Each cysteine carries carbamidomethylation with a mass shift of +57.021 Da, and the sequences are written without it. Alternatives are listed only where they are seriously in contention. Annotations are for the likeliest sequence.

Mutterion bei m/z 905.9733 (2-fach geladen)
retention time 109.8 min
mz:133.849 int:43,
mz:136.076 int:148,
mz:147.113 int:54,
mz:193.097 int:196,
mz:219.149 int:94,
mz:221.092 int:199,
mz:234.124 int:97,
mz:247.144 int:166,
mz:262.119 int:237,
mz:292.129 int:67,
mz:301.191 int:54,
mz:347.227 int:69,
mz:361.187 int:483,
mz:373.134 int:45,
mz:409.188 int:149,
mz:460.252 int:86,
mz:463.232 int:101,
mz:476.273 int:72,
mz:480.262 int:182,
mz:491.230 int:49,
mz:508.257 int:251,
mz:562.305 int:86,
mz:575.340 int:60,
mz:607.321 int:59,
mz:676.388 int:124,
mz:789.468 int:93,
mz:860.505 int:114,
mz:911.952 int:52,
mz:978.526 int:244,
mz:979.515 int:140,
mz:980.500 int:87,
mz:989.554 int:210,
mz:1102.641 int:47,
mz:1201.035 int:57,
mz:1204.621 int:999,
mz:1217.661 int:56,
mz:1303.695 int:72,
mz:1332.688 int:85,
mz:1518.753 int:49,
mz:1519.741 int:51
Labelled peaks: 136.076 = imm(Y) | 147.113 = y(1) | 219.149 = a(2) | 234.124 = int. FN-CO | 247.144 = b(2) | 262.119 = int. FN | 361.187 = b(3) | 409.188 = int. FNF | 480.262 = a(4) | 491.230 = b(4)-NH3 | 508.257 = b(4) | 607.321 = b(5) | 978.526 = y(9) | 1204.621 = y(11) | 1303.695 = y(12)
Peptide: VFNFVPEPNSGLSYIK
Match probability: 90%
Chemical formula: C86H127N19O24
Intensity explained: 59%
Backbone bonds with an ion: 6 of 15
From protein: Sodium/potassium-transporting ATPase subunit beta (NEMVEDRAFT_v1g237547, A7SVE8)
Species: Nematostella vectensis
Order not shown by the fragments: V1-F2, P6-E7, P8-I15

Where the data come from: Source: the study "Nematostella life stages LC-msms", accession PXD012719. Species: Nematostella vectensis. The proteins were cleaved with trypsin. Measured on Q Exactive (HCD).